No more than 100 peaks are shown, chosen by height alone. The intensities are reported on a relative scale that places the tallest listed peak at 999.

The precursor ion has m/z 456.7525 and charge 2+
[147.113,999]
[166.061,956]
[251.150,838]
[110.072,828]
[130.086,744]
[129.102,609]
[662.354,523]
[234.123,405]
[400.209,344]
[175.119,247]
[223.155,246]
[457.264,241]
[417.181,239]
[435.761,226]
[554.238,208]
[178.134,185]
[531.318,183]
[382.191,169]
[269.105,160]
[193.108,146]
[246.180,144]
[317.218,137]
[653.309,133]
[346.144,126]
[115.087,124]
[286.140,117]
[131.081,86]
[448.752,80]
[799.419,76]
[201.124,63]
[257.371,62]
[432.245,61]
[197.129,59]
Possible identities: {"IHMVDAVK": "high, 99%"}
Modifications: none
Chemical formula: C40H69N11O11S
Explained intensity: 67%
Cleavages seen: 7 of 7
Organism: Bacillus subtilis
Measured neutral mass: 911.490 Da
Residues the ladder does not order: none
Ion assignments: 147.11 = y1; 251.15 = b2; 110.07 = immonium H; 130.09 = y1-NH3; 129.10 = y1-H2O; 662.35 = y6; 400.21 = y7(2+); 223.16 = a2; 417.18 = internal MVDA; 531.32 = y5; 382.19 = b3; 269.11 = internal HM; 246.18 = y2; 317.22 = y3; 346.14 = internal MVD; 286.14 = internal VDA; 799.42 = y7; 432.25 = y4

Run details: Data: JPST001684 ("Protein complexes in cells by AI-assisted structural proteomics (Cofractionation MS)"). The sample analysed here came from Bacillus subtilis subsp. subtilis str. 168. Sample conditions: strain: 168. Digestion of the proteins employed trypsin. Instrument: Q Exactive.